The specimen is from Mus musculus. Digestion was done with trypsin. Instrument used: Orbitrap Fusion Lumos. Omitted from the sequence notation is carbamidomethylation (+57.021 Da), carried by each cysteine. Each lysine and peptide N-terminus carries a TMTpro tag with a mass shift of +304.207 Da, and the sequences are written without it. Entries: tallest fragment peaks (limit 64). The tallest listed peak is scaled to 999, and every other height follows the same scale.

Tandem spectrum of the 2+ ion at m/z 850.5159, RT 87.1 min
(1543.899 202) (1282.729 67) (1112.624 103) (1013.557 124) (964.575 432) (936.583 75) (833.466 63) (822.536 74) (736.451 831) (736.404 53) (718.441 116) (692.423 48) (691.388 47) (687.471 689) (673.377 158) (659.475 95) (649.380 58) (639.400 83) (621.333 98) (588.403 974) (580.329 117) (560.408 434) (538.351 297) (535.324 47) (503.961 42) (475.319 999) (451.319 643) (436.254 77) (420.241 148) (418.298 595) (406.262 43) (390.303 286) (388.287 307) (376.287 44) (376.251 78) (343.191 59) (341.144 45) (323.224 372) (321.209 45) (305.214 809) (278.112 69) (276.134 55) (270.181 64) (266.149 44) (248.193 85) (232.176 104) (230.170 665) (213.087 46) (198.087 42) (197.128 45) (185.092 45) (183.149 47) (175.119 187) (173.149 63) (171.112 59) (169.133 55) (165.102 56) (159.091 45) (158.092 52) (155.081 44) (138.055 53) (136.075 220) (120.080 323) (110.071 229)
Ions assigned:
* 475.319 = b2
* 588.403 = b3
* 736.451 = y4
* 305.214 = cleaved tag
* 687.471 = b4
* 451.319 = y1
* 418.298 = b1
* 560.408 = a3
* 964.575 = b6
* 538.351 = y2
* 390.303 = a1
* 136.075 = Imm-Y
* 1013.557 = y6
* 718.441 = y4-H2O
* 1112.624 = y7
* 659.475 = a4
* 639.400 = y3
* 936.583 = a6
* 278.112 = internal YN
* 1282.729 = y9
* 270.181 = internal GIV
* 833.466 = y5-NH3
* 171.112 = internal GI
ID: LGIVYNPTSK
Confidence: high
Other contenders: none found
Mods: only the fixed ones
Molecular formula: C66[13C]14H132N14[15N]4O21
Mass error: +0.4 ppm
Explained intensity: 65%
Bonds covered: 8 of 9
Protein match: UDP-glucose:glycoprotein glucosyltransferase 1 (Uggt2, E9Q4X2)
Species: Mus musculus
Neutral mass: 1699.017 Da
Residues the ladder does not order: Y5-N6